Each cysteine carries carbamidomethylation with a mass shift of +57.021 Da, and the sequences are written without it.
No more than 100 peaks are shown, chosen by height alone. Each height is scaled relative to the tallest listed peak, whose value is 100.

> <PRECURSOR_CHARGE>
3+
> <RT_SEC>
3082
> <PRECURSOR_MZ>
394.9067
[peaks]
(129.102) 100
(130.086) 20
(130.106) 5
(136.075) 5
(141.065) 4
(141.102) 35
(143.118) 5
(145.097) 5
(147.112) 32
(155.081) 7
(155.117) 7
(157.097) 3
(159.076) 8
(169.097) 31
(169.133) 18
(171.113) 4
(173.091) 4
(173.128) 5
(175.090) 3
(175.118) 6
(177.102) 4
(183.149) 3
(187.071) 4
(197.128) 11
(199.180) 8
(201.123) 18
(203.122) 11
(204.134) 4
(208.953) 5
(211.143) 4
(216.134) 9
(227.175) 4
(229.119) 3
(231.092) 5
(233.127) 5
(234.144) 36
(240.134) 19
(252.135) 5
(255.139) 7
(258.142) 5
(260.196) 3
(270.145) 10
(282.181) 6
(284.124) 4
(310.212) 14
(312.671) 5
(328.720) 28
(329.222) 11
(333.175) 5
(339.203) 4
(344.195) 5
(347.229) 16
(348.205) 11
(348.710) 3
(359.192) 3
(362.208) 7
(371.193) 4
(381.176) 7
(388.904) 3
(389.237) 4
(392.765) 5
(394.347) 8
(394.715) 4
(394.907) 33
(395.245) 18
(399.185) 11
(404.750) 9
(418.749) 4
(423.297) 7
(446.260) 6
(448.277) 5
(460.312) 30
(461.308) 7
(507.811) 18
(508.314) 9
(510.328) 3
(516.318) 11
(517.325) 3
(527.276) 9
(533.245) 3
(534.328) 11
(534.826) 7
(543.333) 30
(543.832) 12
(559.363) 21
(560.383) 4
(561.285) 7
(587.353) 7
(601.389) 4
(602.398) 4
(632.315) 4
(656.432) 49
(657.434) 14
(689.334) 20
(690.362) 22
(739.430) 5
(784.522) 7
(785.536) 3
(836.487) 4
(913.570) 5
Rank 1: KAHAALMLLSK
How sure: leaning
Measured neutral mass: 1181.698 Da
Fragment assignments: y1-H2O at 129.102; y1-NH3 at 130.086; y1-H2O iso1 at 130.106; y1 at 147.112; y2-H2O at 216.134; y2 at 234.144; y3-H2O at 329.222; y3 at 347.229; b7^2 at 362.208; precursor-H2O^3 at 388.904; precursor-NH3^3 at 389.237; precursor^3 at 394.907; precursor^3 iso1 at 395.245; b8^2 at 418.749; y4 at 460.312; b8 at 836.487

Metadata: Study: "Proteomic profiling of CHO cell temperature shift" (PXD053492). Species of origin: Cricetulus griseus. The sample: strain: CHO-K1 (monoclonal antibody producing); material: cells; medium: SFM-II; treatment: temperature shift to 31 °C. enzyme=trypsin. The instrument in this experiment was Orbitrap Eclipse; ions were fragmented by HCD.